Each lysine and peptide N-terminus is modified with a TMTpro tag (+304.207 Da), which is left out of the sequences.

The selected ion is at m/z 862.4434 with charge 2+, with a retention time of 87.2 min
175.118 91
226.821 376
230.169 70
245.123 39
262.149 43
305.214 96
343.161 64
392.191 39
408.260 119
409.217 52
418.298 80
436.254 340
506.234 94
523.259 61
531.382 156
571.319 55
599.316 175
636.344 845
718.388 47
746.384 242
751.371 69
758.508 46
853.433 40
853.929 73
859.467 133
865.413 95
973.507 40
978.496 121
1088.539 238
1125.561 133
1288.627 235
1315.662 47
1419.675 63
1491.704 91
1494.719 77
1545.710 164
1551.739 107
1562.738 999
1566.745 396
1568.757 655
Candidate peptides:
1) MYFLNDLNFSR, very strong, 99%
Modified residues: only the fixed ones | Matched intensity: 52% | Bond coverage: 10 of 10
Assigned peaks: 175.118 (y1+), 262.149 (y2+), 409.217 (y3+), 523.259 (y4+), 636.344 (y5+), 751.371 (y6+), 865.413 (y7+), 978.496 (y8+), 1125.561 (y9+), 1288.627 (y10+), 436.254 (b1+), 599.316 (b2+), 746.384 (b3+), 859.467 (b4+), 973.507 (b5+), 1088.539 (b6+), 1315.662 (b8+), 245.123 (y2-NH3+), 392.191 (y3-NH3+), 506.234 (y4-NH3+), 408.260 (a1+), 571.319 (a2+), 718.388 (a3+), 853.433 (precursor-H2O++), 853.929 (precursor-NH3++), 343.161 (int. LND), 305.214 (whole tag)

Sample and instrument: Protease: trypsin. Acquired on Orbitrap Fusion Lumos.